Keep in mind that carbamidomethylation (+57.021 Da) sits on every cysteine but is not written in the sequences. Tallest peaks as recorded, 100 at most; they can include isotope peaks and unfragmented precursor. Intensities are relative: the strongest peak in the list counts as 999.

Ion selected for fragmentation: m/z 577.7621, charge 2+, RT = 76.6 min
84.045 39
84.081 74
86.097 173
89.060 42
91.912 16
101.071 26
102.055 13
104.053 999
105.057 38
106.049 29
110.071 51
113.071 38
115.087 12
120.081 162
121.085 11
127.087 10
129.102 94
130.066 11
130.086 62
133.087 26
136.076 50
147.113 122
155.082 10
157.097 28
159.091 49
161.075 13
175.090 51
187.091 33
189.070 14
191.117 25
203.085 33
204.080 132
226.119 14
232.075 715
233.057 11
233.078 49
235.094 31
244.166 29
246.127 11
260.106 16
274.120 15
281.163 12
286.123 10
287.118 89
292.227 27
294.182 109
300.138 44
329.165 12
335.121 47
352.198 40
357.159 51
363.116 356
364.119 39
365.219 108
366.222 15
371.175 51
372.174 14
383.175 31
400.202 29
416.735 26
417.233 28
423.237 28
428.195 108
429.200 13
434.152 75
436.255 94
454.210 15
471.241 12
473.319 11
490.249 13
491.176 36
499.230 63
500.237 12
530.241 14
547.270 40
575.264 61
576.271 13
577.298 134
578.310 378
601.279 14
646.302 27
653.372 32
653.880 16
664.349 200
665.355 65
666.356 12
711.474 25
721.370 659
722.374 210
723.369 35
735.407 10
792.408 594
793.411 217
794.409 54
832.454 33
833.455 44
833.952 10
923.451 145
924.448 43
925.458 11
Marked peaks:
m/z 84.08: immonium K-NH3
m/z 104.05: immonium M
m/z 105.06: immonium M isotope
m/z 120.08: immonium F
m/z 121.09: immonium F isotope
m/z 127.09: GP-CO internal
m/z 129.10: y1-H2O
m/z 130.09: y1-NH3
m/z 147.11: y1
m/z 155.08: GP internal
m/z 175.09: MA-CO internal
m/z 203.09: MA internal
m/z 204.08: a2
m/z 226.12: AGP internal
m/z 232.08: b2
m/z 233.08: b2 isotope
m/z 260.11: MAG internal
m/z 274.12: MAA internal
m/z 286.12: GPM internal
m/z 294.18: y2
m/z 300.14: PMA internal
m/z 335.12: a3
m/z 357.16: MAGP internal
m/z 363.12: b3
m/z 364.12: b3 isotope
m/z 365.22: y3
m/z 366.22: y3 isotope
m/z 371.18: PMAA internal
m/z 372.17: PMAA internal isotope
m/z 434.15: b4
m/z 436.26: y4
m/z 491.18: b5
m/z 664.35: y6
m/z 665.36: y6 isotope
m/z 666.36: y6 2nd isotope
m/z 721.37: y7
m/z 722.37: y7 isotope
m/z 792.41: y8
m/z 793.41: y8 isotope
m/z 794.41: y8 2nd isotope
m/z 923.45: y9
m/z 924.45: y9 isotope
m/z 925.46: y9 2nd isotope
Peptide matches:
- [Carbamyl]-GMMAGPMAAFK (0.99)
Calculated monoisotopic mass: 1153.5082 Da
Error: +1.2 ppm
Taxon: Homo sapiens
Order taken from the database: G1-M2, P6-M7

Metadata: Species sampled: Homo sapiens. Conditions of this sample: strain: U2OS; treatment: untreated; time: 0 h; extract: His10-SUMO-2 conjugate purification (denaturing). Proteins were proteolysed with trypsin. Fragmentation = HCD.